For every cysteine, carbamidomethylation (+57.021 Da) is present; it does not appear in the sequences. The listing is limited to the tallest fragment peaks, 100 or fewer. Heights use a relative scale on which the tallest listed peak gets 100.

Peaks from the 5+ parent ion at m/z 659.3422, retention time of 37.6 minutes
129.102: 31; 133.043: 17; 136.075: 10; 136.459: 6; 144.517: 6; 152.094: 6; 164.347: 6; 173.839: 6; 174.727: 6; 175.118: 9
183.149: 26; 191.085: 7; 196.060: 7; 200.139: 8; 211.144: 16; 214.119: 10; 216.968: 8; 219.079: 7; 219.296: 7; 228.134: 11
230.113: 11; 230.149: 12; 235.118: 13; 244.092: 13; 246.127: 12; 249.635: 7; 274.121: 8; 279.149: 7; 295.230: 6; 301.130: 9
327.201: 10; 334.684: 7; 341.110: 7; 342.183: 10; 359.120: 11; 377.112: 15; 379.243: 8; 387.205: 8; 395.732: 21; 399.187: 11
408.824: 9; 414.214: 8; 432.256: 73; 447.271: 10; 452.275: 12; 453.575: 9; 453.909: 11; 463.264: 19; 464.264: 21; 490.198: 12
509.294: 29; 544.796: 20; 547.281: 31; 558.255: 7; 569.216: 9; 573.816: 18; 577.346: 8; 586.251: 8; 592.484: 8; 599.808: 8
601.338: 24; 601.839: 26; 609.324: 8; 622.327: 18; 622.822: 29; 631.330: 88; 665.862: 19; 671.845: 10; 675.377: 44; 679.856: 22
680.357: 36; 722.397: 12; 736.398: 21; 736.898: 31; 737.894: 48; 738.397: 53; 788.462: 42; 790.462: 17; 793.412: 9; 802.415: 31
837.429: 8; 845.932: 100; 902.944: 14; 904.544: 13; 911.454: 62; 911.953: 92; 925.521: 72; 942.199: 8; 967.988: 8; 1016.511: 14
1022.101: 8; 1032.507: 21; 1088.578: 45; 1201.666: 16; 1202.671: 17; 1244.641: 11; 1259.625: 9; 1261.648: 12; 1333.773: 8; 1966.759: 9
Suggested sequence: KTPHLVNLNEDPLMSECLLYHIKDGVTR
Assignment confidence: 0.99
Alternatives: none
Modifications: only the fixed ones
Precursor mass error: +0.1 ppm
Backbone bonds with an ion: 22 of 27
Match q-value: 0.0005
From protein: Kinesin-like protein KIF1C (KIF1C, O43896)
Location: 497-524
Neutral mass: 3291.675 Da
Order not shown by the fragments: K1-T2, V6-N7, C17-L18, G25-T27
Labelled peaks: immonium C(cam) 133.043, immonium Y 136.075, y(1) 175.118, internal PL-CO 183.149, internal MS-CO 191.085, internal NL-CO 200.139, internal PL 211.144, internal VN 214.119, internal MS 219.079, internal NL 228.134, b(2) 230.149, internal PH 235.118, internal NE 244.092, internal CL-CO 246.127, internal CL 274.121, internal YH 301.130, b(3) 327.201, internal NED-H2O 341.110, internal PLM 342.183, internal NED 359.120, internal SEC 377.112, internal HIK 379.243, internal CLL 387.205, b(7) 2+ 395.732, internal LYH 414.214, y(4) 432.256, internal PHLV 447.271, b(8) 2+ 452.275, b(12) 3+ 453.575, b(12) 3+ isotope 453.909, y(8) 2+ 463.264, b(4) 464.264, internal SECL 490.198, b(9) 2+ 509.294, y(9) 2+ 544.796, y(5) 547.281, internal PLMSE 558.255, b(10) 2+ 573.816, b(5) 577.346, y(10) 2+ 601.338, y(10) 2+ isotope 601.839, b(11)-H2O 2+ 622.327, b(11)-NH3 2+ 622.822, b(11) 2+ 631.330, y(6) 675.377, b(12) 2+ 679.856, b(12) 2+ isotope 680.357, b(13) 2+ 736.398, b(13) 2+ isotope 736.898, y(12) 2+ 737.894, y(12) 2+ isotope 738.397, y(7) 788.462, b(7) 790.462, b(14)-NH3 2+ 793.412, y(13) 2+ 802.415, y(14) 2+ 845.932, y(15)-NH3 2+ 902.944, y(15) 2+ 911.454, y(15) 2+ isotope 911.953, y(8) 925.521, y(16) 2+ 967.988, y(17) 2+ 1016.511, y(9) 1088.578, y(10) 1201.666, y(10) isotope 1202.671, b(11) 1261.648

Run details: Proteolysis: trypsin. Mass spectrometer used: Orbitrap Fusion.